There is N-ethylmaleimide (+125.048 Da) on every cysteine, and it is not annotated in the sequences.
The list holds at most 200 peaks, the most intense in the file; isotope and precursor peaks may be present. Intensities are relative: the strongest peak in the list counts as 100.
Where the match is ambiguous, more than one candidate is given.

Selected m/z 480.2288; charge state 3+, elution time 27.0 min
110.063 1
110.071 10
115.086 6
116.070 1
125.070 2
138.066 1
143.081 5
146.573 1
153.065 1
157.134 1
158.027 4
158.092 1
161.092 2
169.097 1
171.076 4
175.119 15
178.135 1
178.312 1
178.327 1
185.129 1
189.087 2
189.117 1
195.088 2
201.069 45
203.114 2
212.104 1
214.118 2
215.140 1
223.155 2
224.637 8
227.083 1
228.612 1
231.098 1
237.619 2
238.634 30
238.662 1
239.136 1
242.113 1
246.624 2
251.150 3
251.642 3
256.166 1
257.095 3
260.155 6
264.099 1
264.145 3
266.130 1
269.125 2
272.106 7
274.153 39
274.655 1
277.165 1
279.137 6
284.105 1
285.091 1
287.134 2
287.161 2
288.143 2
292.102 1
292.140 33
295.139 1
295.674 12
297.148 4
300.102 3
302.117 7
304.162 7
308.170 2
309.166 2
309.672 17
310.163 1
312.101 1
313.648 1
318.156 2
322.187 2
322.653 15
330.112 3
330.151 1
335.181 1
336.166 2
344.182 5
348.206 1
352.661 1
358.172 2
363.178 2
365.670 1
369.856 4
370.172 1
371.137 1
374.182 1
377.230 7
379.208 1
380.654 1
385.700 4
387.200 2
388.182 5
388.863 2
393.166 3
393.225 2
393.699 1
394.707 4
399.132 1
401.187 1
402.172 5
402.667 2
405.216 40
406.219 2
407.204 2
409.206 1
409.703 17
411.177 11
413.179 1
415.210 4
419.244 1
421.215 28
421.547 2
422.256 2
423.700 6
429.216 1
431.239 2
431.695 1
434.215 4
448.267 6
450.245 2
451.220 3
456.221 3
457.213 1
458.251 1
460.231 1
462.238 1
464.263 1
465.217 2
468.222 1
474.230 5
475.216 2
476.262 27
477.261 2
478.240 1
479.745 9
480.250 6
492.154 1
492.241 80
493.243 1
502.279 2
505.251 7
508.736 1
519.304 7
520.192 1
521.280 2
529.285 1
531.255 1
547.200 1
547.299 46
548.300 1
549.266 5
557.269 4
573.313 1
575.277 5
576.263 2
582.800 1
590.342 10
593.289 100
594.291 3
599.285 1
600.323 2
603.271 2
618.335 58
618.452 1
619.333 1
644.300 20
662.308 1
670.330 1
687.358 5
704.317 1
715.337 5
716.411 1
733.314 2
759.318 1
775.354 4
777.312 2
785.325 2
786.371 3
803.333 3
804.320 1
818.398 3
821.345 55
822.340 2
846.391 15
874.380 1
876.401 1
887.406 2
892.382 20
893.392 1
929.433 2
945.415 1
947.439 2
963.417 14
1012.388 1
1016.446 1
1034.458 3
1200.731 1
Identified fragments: H immonium 110.071, AA-CO internal 115.086, AA internal 143.081, b(3)^2 146.573, IA-CO internal 157.134, y(1)-NH3 158.092, TS-CO internal 161.092, TS-H2O internal 171.076, y(1) 175.119, IA internal 185.129, TS internal 189.087, GH internal 195.088, b(4)^2 203.114, AAA internal 214.118, HI-CO internal 223.155, TE internal 231.098, y(4)-H2O^2 237.619, b(5)^2 238.634, b(5)^2 13C 239.136, y(4)^2 246.624, HI internal 251.150, IAA internal 256.166, a(3) 264.145, AC-CO internal 272.106, b(6)^2 274.153, b(6)^2 13C 274.655, y(2)-NH3 287.134, y(5)-H2O^2 288.143, b(3) 292.140, y(5)^2 297.148, AC internal 300.102, CT-CO internal 302.117, y(2) 304.162, GHI internal 308.170, b(7)^2 309.672, CT-H2O internal 312.101, HIA internal 322.187, CT internal 330.112, AAC internal 371.137, GHIA internal 379.208, y(3)-H2O 387.200, y(3)-NH3 388.182, HIAA internal 393.225, y(6)-H2O^2 402.172, y(6)-NH3^2 402.667, y(6)^2 411.177, b(8)^2 423.700, a(5) 448.267, b(5)-H2O 458.251, b(9)-H2O^2 465.217, y(4)-H2O 474.230, y(4)-NH3 475.216, b(5) 476.262, b(5) 13C 477.261, y(4) 492.241, y(4) 13C 493.243, b(10)-H2O^2 508.736, a(6) 519.304, b(6)-H2O 529.285, b(6) 547.299, b(6) 13C 548.300, y(5)-H2O 575.277, y(5)-NH3 576.263, a(7) 590.342, y(5) 593.289, y(5) 13C 594.291, b(7)-H2O 600.323, b(7) 618.335, y(12)-H2O^2 662.308, y(6)-H2O 803.333, y(6)-NH3 804.320, a(8) 818.398, y(6) 821.345, b(8) 846.391, y(7)-H2O 874.380, y(7) 892.382, y(7) 13C 893.392, b(9)-H2O 929.433, y(8)-H2O 945.415, b(9) 947.439, y(8) 963.417
Leading candidate: PGHIAAACTSTER, almost certain
Molecular formula: C59H95N19O21S
Precursor mass error: -1.7 ppm
Intensity explained: 65%
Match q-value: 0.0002
Measured neutral mass: 1437.665 Da
Order not fixed by the main ion series: P1-H3, S10-T11

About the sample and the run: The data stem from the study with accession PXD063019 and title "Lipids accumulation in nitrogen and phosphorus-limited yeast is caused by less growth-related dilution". The study's record names Yarrowia lipolytica and Rhodotorula toruloides. Conditions of this sample: strain: IFO0880; material: cells; method: label-free data-dependent acquisition, Orbitrap Fusion Lumos. Digestion of the proteins employed trypsin. Ion dissociation was performed by HCD.